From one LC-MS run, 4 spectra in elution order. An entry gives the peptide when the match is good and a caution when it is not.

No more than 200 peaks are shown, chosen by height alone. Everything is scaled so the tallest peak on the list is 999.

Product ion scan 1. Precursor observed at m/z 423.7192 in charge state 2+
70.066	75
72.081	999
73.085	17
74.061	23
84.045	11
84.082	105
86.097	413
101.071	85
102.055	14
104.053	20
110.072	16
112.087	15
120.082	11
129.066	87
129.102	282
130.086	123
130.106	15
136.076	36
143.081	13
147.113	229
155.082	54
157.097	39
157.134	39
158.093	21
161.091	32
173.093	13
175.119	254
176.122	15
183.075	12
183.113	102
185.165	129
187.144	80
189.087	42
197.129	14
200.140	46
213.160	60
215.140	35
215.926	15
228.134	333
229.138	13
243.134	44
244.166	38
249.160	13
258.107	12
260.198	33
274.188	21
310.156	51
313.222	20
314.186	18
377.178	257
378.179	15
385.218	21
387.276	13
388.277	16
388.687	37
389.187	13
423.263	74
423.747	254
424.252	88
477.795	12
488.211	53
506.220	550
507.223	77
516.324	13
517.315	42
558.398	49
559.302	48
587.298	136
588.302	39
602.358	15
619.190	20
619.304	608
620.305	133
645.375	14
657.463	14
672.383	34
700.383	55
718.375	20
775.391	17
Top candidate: no reliable match

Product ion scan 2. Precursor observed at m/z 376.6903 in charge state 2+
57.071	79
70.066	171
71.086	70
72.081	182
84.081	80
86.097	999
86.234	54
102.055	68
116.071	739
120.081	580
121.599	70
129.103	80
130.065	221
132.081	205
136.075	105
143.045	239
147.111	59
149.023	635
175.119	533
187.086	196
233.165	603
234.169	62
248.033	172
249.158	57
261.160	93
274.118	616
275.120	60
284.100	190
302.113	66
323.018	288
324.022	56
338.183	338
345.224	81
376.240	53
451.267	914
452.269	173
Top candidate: not identified

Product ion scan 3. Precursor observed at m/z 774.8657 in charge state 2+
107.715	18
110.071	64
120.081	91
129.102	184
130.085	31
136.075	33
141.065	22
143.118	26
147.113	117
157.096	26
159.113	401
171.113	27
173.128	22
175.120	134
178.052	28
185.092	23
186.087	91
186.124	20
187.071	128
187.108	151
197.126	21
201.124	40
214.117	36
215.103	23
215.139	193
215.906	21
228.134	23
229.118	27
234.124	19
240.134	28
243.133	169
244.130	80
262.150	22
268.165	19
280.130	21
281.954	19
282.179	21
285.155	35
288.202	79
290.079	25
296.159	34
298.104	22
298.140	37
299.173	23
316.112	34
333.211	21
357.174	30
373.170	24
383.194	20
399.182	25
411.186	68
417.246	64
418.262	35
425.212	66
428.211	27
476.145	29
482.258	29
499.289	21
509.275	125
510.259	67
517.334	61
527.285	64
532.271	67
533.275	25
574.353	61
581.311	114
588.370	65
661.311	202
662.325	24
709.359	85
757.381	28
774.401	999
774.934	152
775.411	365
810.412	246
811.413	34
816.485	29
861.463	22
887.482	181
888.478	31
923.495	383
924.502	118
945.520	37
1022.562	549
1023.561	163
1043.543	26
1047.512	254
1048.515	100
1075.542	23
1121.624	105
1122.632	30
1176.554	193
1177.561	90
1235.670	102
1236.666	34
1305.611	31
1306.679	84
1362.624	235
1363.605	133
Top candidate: no confident match

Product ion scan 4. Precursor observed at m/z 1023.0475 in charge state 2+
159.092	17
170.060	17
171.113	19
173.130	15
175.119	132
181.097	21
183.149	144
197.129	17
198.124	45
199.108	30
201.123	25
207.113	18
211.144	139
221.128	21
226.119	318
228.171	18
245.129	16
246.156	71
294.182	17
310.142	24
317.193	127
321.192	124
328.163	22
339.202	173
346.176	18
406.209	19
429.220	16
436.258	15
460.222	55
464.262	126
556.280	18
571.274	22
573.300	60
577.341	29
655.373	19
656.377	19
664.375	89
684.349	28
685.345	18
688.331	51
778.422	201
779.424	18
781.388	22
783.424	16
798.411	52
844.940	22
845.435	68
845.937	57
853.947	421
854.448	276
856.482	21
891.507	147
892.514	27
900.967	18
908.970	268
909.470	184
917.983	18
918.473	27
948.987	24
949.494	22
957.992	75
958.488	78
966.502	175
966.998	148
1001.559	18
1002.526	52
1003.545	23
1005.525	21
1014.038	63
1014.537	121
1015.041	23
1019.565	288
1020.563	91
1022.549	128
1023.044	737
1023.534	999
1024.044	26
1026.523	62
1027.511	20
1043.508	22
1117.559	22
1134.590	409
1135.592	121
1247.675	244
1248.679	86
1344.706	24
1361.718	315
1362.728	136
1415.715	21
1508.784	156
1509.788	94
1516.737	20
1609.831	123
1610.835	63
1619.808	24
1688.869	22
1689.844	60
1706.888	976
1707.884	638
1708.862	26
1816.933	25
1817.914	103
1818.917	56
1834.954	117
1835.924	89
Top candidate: not identified

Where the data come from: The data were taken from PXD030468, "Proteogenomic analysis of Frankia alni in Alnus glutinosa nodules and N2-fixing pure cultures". Biological source: Frankia alni. Sample conditions: strain: ACN14a. Digestion of the proteins employed trypsin. The mass spectrometer was Q Exactive HF.